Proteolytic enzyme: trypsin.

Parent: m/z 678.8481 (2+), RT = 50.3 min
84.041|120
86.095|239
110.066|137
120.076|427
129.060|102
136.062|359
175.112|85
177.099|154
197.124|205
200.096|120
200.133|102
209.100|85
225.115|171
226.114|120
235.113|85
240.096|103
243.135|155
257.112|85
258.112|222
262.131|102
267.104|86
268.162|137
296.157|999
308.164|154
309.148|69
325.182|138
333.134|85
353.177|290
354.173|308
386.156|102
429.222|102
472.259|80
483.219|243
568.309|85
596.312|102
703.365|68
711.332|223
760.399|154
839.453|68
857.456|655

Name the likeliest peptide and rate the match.
* [Gln->pyro-Glu]-QIAGFPGAQEIDK (very high, 99%)

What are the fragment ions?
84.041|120 [a1]
86.095|239 [L/I immonium]
110.066|137 [none]
120.076|427 [none]
129.060|102 [none]
136.062|359 [none]
175.112|85 [none]
177.099|154 [none]
197.124|205 [a2]
200.096|120 [none]
200.133|102 [none]
209.100|85 [none]
225.115|171 [b2]
226.114|120 [internal-PGA]
235.113|85 [none]
240.096|103 [internal-QE-H2O]
243.135|155 [internal-EI]
257.112|85 [none]
258.112|222 [internal-QE]
262.131|102 [y2]
267.104|86 [none]
268.162|137 [a3]
296.157|999 [b3]
308.164|154 [none]
309.148|69 [none]
325.182|138 [a4]
333.134|85 [none]
353.177|290 [b4]
354.173|308 [internal-PGAQ]
386.156|102 [none]
429.222|102 [y8^2]
472.259|80 [none]
483.219|243 [b5-NH3]
568.309|85 [none]
596.312|102 [none]
703.365|68 [y6]
711.332|223 [none]
760.399|154 [y7]
839.453|68 [y8-H2O]
857.456|655 [y8]

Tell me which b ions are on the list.
b2, b3 and b4.

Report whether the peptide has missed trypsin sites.
It has none.